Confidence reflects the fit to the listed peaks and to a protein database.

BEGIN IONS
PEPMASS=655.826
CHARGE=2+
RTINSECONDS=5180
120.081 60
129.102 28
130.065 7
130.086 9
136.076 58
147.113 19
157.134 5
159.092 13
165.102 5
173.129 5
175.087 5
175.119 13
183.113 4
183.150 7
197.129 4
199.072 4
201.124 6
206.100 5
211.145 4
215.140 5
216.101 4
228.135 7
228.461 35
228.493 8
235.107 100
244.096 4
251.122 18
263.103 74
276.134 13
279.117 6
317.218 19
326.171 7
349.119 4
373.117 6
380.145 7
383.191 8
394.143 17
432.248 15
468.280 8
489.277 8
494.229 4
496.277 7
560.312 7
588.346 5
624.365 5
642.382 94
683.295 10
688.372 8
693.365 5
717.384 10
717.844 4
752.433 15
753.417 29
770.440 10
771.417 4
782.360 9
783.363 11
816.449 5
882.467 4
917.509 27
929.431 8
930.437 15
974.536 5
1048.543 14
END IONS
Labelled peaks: 120.08 is immonium F | 129.10 is y1-H2O | 130.09 is y1-NH3 | 147.11 is y1 | 183.15 is int(PL-CO) | 211.15 is int(PL) | 235.11 is a2 | 251.12 is int(FM-CO) | 263.10 is b2 | 276.13 is int(FQ) | 279.12 is int(FM) | 317.22 is y3 | 326.17 is int(PLD) | 383.19 is int(PLDG) | 394.14 is b3 | 432.25 is y4 | 496.28 is int(PLDGL) | 624.37 is y6-H2O | 642.38 is y6 | 752.43 is y7-H2O | 753.42 is y7-NH3 | 770.44 is y7 | 917.51 is y8 | 1048.54 is y9
Proposed sequence: DFMFQPLDGLK - secure, 99%
Modifications: none
Formula: C61H91N13O17S
Explained intensity: 64%
Bonds covered: 7 of 10
Protein's organism: Homo sapiens
Measured neutral mass: 1309.637 Da

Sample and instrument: Sample from Homo sapiens. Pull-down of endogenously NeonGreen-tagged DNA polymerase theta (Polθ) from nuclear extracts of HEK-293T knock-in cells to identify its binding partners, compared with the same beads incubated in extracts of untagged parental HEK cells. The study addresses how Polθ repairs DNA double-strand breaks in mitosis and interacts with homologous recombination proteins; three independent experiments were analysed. Sample conditions: strain: HEK-293T; material: nuclear extract; extract: mNeonGreen-Trap immunoprecipitation. Proteolytic enzyme: trypsin. Peptides were fragmented with HCD and the spectra were recorded on Orbitrap Exploris 480.